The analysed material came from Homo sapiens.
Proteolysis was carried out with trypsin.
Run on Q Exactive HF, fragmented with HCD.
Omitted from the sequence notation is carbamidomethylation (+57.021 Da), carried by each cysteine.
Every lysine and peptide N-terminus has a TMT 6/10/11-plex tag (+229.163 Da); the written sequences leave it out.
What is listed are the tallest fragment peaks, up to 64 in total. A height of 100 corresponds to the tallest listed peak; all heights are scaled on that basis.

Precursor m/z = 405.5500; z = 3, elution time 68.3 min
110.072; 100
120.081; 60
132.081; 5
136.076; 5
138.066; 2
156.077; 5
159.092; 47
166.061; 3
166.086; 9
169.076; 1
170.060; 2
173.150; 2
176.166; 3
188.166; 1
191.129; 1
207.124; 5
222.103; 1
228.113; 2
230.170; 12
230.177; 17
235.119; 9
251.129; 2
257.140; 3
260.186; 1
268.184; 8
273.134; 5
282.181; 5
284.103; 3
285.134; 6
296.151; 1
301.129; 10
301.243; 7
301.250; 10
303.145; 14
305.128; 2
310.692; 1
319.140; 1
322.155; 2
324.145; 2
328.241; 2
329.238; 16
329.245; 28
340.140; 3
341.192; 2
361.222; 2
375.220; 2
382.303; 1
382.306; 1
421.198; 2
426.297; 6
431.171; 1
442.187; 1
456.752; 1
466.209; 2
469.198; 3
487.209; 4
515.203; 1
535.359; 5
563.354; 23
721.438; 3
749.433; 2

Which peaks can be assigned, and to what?
imm. H at 110.07, imm. F at 120.08, imm. Y at 136.08, imm. W at 159.09, y1 at 166.09, int(PH-CO) at 207.12, intact tag at 230.17, int(PH) at 235.12, int(YH-CO) at 273.13, b3++ at 282.18, y2-H2O at 285.13, int(HW-CO) at 296.15, int(YH) at 301.13, a1 at 301.24, y2 at 303.15, int(HW) at 324.15, b1 at 329.24, b4++ at 375.22, int(PHW) at 421.20, b2 at 426.30, b5++ at 456.75, y3 at 466.21, int(HWY) at 487.21, a3 at 535.36, b3 at 563.35, a4 at 721.44, b4 at 749.43

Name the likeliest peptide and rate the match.
VPHWYHF
Match probability: 95%

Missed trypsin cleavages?
No.

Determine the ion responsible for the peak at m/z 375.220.
What appears at m/z 375.220 is b4++, namely the first 4 residues (VPHW), charge 2+.

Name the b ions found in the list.
b1, b2, b3, b4 and b5.